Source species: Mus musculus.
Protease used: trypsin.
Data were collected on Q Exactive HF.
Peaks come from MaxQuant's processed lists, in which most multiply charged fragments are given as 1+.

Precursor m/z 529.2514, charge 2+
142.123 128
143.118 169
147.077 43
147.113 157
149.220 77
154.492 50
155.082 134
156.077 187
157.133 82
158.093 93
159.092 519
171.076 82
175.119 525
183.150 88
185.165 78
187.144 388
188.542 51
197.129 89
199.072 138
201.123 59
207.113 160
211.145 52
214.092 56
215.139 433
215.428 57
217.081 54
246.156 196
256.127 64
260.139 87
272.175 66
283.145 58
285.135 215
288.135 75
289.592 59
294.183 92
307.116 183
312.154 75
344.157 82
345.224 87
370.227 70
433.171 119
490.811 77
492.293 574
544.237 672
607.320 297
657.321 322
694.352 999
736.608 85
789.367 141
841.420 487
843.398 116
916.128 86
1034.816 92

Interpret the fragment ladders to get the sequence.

The precursor appears at m/z 529.2514 with charge 2+; its neutral mass is 1056.488 Da.

y series, C-terminal end first, starting from the mass of water plus a proton (19.018):
y1 175.119: +156.101 = R
y2 246.156: +71.037 = A
y3 345.224: +99.068 = V
y4 492.293: +147.069 = F
y5 607.320: +115.027 = D
y6 694.352: +87.032 = S
y7 841.420: +147.068 = F
The whole peptide (MH+) lies 216.08 above the last y ion, matching a gap consistent with C + L/I, or D + T, or E + S

Combined: [216.08 Da]FSDFVAR. These steps give only the mass of each gap.

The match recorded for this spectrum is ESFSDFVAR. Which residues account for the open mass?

The gap of 216.08 is ES, calculated 216.075.
The peptide's calculated mass is 1056.488 Da.

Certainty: 0.99
Peak labels:
158.093,y1-NH3
175.119,y1
199.072,b2-H2O
217.081,b2
246.156,y2
345.224,y3
433.171,b4-H2O
492.293,y4
607.320,y5
694.352,y6
841.420,y7